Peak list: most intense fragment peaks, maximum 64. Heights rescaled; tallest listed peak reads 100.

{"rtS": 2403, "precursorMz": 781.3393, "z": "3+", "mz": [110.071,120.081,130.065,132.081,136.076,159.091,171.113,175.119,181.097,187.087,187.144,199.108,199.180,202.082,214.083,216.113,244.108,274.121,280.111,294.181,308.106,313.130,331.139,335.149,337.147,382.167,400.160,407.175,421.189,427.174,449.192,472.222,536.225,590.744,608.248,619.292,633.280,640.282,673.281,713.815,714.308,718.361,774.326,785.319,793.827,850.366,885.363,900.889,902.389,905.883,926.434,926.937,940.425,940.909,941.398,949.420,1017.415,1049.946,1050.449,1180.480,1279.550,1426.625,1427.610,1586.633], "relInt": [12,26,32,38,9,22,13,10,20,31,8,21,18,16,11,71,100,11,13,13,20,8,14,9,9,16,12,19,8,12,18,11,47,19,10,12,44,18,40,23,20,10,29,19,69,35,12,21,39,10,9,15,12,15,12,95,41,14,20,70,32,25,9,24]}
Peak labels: 175.12 -> y1; 335.15 -> y2; 449.19 -> y3; 536.23 -> y4; 673.28 -> y5; 337.15 -> y5 2+; 774.33 -> y6; 902.39 -> y7; 1017.42 -> y8; 1180.48 -> y9; 590.74 -> y9 2+; 1279.55 -> y10; 640.28 -> y10 2+; 1426.63 -> y11; 713.82 -> y11 2+; 1586.63 -> y12; 793.83 -> y12 2+; 850.37 -> y13 2+; 900.89 -> y14 2+; 949.42 -> y15 2+; 1049.95 -> y17 2+; 244.11 -> b2; 331.14 -> b3; 885.36 -> y7-NH3; 785.32 -> y12-NH3 2+; 940.43 -> y15-H2O 2+; 940.91 -> y15-NH3 2+; 313.13 -> b3-H2O; 427.17 -> b4-H2O; 216.11 -> a2; 171.11 -> int. PT-CO; 181.10 -> int. PT-H2O; 199.11 -> int. PT; 202.08 -> int. SN; 274.12 -> int. WS; 280.11 -> int. C(cam)F-CO; 308.11 -> int. C(cam)F; 407.18 -> int. C(cam)FV; 421.19 -> int. IC(cam)F; 472.22 -> int. PTIC(cam); 619.29 -> int. PTIC(cam)F; 718.36 -> int. PTIC(cam)FV; 110.07 -> immonium H; 120.08 -> immonium F; 136.08 -> immonium Y; 159.09 -> immonium W; 714.31 -> y11 2+ M+1; 941.40 -> y15-NH3 2+ M+1; 1050.45 -> y17 2+ M+1; 1427.61 -> y11 M+1
Candidate: GWSNPTIC(cam)FVYDQTHSNC(cam)R
Estimated probability: 0.99
Formula: C100H144N30O32S2
Share of listed intensity explained: 82%
Measured neutral mass: 2340.996 Da

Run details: Sample conditions: run type: standard; material: synthetic tryptic peptide pool. Instrument and fragmentation method: Orbitrap Fusion ETD, HCD. The sample consists of synthetic peptides.